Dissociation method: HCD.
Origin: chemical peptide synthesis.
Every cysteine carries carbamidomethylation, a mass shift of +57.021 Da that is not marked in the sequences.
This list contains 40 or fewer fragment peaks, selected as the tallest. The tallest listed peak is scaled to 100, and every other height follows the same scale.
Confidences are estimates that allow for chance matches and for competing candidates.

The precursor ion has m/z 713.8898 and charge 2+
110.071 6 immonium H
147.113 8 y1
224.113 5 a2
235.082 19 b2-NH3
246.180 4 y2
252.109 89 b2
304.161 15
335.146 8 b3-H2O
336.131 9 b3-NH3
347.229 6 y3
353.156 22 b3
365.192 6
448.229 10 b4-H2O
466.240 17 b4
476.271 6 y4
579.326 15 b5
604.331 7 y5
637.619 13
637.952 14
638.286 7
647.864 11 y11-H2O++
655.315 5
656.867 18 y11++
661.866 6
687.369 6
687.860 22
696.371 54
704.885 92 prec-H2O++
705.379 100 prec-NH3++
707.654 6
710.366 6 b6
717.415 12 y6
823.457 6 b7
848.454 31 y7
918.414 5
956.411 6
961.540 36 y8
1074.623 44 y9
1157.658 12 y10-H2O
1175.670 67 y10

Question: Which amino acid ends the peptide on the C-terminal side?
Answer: The residue is lysine (K).

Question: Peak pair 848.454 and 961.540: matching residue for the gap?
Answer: Delta = 113.086; match: leucine or isoleucine (L/I) (residue mass 113.084).

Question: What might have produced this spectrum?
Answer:
  NHTLIMLQETVK (near certain)

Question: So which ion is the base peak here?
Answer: The ion prec-NH3++ gives the peak at m/z 705.379; it corresponds to the whole peptide after loss of ammonia.